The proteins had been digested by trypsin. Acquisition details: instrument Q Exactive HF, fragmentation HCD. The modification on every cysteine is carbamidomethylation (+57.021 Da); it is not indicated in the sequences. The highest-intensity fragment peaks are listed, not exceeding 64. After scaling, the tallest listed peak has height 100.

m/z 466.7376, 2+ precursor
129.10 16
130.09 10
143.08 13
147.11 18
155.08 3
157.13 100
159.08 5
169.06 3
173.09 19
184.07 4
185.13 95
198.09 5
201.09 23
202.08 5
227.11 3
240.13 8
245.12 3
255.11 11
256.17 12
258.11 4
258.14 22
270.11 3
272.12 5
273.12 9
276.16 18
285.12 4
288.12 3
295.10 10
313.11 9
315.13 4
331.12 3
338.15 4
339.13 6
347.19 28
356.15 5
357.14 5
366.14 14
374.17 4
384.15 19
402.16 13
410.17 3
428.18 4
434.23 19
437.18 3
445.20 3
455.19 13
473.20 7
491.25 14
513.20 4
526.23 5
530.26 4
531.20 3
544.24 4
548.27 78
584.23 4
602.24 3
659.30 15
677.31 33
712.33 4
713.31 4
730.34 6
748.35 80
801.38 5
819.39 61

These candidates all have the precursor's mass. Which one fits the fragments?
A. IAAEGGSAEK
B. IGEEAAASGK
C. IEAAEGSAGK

(A)
b and y ions that find a matching peak: 11 for A, 2 for B and 3 for C.

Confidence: very strong, 99%
Peak identities: {"y1": 147.11, "y2": 276.16, "y3": 347.19, "y4": 434.23, "y5": 491.25, "y6": 548.27, "y7": 677.31, "y8": 748.35, "y9": 819.39, "b2": 185.13, "b3": 256.17, "y1-18": 129.10, "y1-17": 130.09, "y2-18": 258.14, "y6-18": 530.26, "y7-18": 659.30, "y8-18": 730.34, "y9-18": 801.38, "a2": 157.13, "int AA": 143.08, "int SA": 159.08, "int AE-28": 173.09, "int GGS-18": 184.07, "int AE": 201.09, "int GGS": 202.08, "int AEG": 258.11, "int SAE-18": 270.11, "int AAE": 272.12, "int GGSA": 273.12, "int SAE": 288.12, "int AEGG": 315.13, "int EGGS": 331.12}